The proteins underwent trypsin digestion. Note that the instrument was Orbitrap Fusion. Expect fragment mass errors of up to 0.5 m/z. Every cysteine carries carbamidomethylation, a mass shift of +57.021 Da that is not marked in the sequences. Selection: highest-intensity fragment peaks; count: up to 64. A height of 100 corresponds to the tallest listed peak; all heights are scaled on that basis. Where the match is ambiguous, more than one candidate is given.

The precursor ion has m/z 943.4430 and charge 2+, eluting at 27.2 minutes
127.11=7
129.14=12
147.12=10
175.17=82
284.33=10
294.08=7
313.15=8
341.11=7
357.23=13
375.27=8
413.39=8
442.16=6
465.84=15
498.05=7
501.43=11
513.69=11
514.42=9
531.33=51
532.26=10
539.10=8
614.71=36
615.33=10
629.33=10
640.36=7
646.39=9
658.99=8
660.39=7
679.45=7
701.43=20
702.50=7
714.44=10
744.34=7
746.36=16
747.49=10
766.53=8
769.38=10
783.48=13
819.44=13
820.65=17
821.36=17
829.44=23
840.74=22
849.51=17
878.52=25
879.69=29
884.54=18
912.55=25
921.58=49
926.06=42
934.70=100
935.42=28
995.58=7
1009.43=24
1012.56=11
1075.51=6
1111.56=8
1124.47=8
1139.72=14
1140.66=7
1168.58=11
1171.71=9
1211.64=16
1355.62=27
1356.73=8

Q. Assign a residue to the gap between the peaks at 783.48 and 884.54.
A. Peak-to-peak difference 101.06; matches threonine (T), residue mass 101.05.

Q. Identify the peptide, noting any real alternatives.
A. {"TSGPWESEQTHDSLRR": 0.99}

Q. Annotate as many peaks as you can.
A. 175.17 y1+; 531.33 y4+; 646.39 y5+; 783.48 y6+; 884.54 y7+; 1012.56 y8+; 614.71 y10++; 679.45 y11++; 849.51 y14++; 1355.62 b12+; 313.15 y2-H2O+; 514.42 y4-NH3+; 629.33 y5-NH3+; 766.53 y6-NH3+; 995.58 y8-NH3+; 498.05 y8-H2O++; 1211.64 y10-NH3+; 640.36 b6-H2O+; 501.43 a5+; 1075.51 a10+; 934.70 parent-H2O++; 532.26 y4+ isotope; 1356.73 b12+ isotope